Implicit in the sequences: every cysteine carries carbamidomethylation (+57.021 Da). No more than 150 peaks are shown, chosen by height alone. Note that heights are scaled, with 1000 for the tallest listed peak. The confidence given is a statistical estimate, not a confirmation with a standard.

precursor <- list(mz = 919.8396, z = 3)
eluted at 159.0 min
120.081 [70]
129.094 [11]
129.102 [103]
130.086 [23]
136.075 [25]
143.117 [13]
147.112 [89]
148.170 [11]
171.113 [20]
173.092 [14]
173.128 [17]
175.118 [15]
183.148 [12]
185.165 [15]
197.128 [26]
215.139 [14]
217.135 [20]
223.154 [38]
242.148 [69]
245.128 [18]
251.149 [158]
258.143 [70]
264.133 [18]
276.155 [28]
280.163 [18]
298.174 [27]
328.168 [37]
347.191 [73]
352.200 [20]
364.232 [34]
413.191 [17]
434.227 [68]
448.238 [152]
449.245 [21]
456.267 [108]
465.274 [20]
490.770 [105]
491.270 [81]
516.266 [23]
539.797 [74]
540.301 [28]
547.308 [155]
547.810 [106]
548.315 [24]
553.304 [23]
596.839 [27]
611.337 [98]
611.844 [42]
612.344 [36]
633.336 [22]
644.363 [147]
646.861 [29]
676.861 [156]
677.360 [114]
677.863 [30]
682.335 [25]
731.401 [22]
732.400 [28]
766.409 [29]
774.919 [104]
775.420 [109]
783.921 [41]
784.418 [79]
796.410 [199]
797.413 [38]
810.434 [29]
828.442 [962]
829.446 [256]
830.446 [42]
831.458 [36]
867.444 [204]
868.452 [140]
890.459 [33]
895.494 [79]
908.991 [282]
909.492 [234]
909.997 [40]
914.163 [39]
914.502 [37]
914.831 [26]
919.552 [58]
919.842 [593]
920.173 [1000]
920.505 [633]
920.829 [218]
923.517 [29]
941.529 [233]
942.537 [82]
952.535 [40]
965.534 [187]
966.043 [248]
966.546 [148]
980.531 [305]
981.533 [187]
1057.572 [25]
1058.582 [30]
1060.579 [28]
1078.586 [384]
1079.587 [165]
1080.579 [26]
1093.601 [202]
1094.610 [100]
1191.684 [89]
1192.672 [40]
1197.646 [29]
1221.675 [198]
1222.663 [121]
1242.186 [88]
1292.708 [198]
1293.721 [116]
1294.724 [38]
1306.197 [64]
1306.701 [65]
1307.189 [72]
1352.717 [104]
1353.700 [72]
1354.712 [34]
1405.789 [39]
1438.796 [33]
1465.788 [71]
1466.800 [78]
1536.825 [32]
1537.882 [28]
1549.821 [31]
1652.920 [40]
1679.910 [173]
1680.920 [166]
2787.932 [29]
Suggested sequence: RWLPAGDALLQMITIHLPSPVTAQ[Deamidated]K, probability 0.99
Mods: deamidation on Q24
Molecular formula: C126H205N33O34S
Theoretical neutral mass: 2756.5047 Da
Mass error: -2.8 ppm
Protein: Elongation factor 2 (EEF2, P13639)
Species: Homo sapiens
Observed mass: 2756.497 Da
Residues whose order the peaks leave open: R1-L3, P4-D7
What each peak is:
| m/z | ion |
|---|---|
| 129.102 | y1-H2O |
| 130.086 | y1-NH3 |
| 147.112 | y1 |
| 173.092 | TA internal |
| 197.128 | PV internal |
| 215.139 | IT internal |
| 223.154 | IH-CO internal |
| 242.148 | LQ internal |
| 251.149 | IH internal |
| 258.143 | y2-H2O |
| 276.155 | y2 |
| 280.163 | LPS-H2O internal |
| 298.174 | LPS internal |
| 347.191 | y3 |
| 364.232 | IHL internal |
| 434.227 | b8^2 |
| 448.238 | y4 |
| 449.245 | y4 iso1 |
| 456.267 | b3 |
| 490.770 | b9^2 |
| 491.270 | b9^2 iso1 |
| 539.797 | y10^2 |
| 540.301 | y10^2 iso1 |
| 547.308 | y5 |
| 548.315 | y5 iso1 |
| 611.337 | b11^2 |
| 611.844 | b11^2 iso1 |
| 612.344 | b11^2 iso2 |
| 644.363 | y6 |
| 646.861 | y12^2 |
| 676.861 | b12^2 |
| 677.360 | b12^2 iso1 |
| 677.863 | b12^2 iso2 |
| 731.401 | y7 |
| 774.919 | b14-H2O^2 |
| 775.420 | b14-NH3^2 |
| 783.921 | b14^2 |
| 796.410 | b7 |
| 797.413 | b7 iso1 |
| 810.434 | y8-H2O |
| 828.442 | y8 |
| 829.446 | y8 iso1 |
| 830.446 | y8 iso2 |
| 867.444 | b8 |
| 868.452 | b8 iso1 |
| 908.991 | b16^2 |
| 909.492 | b16^2 iso1 |
| 909.997 | b16^2 iso2 |
| 914.163 | p-NH3^3 |
| 914.502 | p-NH3^3 iso1 |
| 914.831 | p-NH3^3 iso2 |
| 919.842 | p^3 |
| 920.173 | p^3 iso1 |
| 920.505 | p^3 iso2 |
| 923.517 | y9-H2O |
| 941.529 | y9 |
| 942.537 | y9 iso1 |
| 952.535 | a9 |
| 965.534 | b17^2 |
| 966.043 | b17^2 iso1 |
| 966.546 | b17^2 iso2 |
| 980.531 | b9 |
| 981.533 | b9 iso1 |
| 1057.572 | b19^2 |
| 1058.582 | y20-H2O^2 |
| 1060.579 | y10-H2O |
| 1078.586 | y10 |
| 1079.587 | y10 iso1 |
| 1093.601 | b10 |
| 1094.610 | b10 iso1 |
| 1191.684 | y11 |
| 1197.646 | b22-NH3^2 |
| 1221.675 | b11 |
| 1292.708 | y12 |
| 1293.721 | y12 iso1 |
| 1294.724 | y12 iso2 |
| 1306.197 | b24^2 |
| 1306.701 | b24^2 iso1 |
| 1352.717 | b12 |
| 1405.789 | y13 |
| 1465.788 | b13 |
| 1466.800 | b13 iso1 |
| 1536.825 | y14 |
| 1549.821 | b14-NH3 |
| 1679.910 | b15 |
| 1680.920 | b15 iso1 |

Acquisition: The sample under study is from Homo sapiens. The sample: run type: fraction series; strain: HEK293; material: cells; dose: 1 mg peptide; fraction: 06. The enzyme used for digestion was trypsin. Which fragmentation method? HCD.